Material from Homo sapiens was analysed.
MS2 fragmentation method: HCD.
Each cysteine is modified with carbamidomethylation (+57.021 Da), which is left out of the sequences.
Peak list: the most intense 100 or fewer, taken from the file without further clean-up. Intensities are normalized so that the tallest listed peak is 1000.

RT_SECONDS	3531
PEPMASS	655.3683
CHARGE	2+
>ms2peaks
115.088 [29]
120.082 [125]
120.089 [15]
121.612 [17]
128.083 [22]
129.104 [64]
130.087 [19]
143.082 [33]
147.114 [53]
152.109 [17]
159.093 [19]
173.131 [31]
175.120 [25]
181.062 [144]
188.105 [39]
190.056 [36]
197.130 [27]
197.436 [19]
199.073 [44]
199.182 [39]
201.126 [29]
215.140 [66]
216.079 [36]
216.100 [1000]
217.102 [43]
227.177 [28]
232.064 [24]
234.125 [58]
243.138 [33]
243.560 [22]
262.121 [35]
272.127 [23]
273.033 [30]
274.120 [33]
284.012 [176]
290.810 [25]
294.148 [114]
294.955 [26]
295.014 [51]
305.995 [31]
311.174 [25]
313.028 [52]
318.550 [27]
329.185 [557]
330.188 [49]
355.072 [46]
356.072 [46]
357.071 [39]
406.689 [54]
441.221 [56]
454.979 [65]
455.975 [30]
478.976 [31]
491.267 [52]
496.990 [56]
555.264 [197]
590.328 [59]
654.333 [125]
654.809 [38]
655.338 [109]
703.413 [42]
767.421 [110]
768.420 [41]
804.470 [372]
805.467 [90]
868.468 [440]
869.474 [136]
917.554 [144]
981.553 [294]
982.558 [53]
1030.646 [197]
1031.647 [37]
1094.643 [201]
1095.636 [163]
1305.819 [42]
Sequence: SQLITLVNFM[Oxidation]K
Posterior probability: 0.99
Also possible: none close
Molecular formula: C59H100N14O17S; Theoretical neutral mass: 1308.7112 Da; Mass error: +8.3 ppm; Matched intensity: 71%; Bonds covered: 8 of 10; Protein's organism: Homo sapiens; Observed mass: 1308.722 Da
Annotation:
- 120.082: F immonium
- 129.104: y1-H2O
- 130.087: y1-NH3
- 147.114: y1
- 188.105: a2
- 197.130: int IT-H2O
- 199.073: b2-NH3
- 199.182: int LI-CO
- 215.140: int IT
- 216.100: b2
- 217.102: b2 iso1
- 227.177: int LI
- 234.125: int NF-CO
- 262.121: int NF
- 294.148: y2
- 311.174: b3-H2O
- 329.185: b3
- 330.188: b3 iso1
- 441.221: y3
- 491.267: y4-CH4SO
- 555.264: y4
- 767.421: y6
- 768.420: y6 iso1
- 804.470: y7-CH4SO
- 805.467: y7-CH4SO iso1
- 868.468: y7
- 869.474: y7 iso1
- 917.554: y8-CH4SO
- 981.553: y8
- 982.558: y8 iso1
- 1030.646: y9-CH4SO
- 1031.647: y9-CH4SO iso1
- 1094.643: y9